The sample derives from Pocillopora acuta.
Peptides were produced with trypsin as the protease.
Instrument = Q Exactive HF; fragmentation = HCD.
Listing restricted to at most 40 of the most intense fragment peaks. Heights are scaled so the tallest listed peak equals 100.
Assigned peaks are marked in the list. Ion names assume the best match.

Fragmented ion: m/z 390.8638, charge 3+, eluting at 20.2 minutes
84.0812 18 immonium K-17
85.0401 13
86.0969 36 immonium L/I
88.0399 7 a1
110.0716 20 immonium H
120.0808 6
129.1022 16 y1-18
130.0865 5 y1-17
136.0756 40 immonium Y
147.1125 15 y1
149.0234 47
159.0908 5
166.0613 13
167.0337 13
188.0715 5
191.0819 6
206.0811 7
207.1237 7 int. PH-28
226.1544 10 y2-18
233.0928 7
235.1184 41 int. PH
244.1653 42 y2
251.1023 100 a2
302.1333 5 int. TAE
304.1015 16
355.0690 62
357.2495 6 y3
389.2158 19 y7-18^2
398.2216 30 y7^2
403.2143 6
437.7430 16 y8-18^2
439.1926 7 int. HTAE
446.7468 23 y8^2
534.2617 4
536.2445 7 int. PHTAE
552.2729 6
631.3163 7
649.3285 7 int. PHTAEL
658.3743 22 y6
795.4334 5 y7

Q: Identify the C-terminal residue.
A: Lysine [K].

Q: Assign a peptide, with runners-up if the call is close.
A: DYPHTAELPK
Match probability: 0.99

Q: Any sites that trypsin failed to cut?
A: The peptide contains none.

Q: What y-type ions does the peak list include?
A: y1, y2, y3, y6, y7 and y8.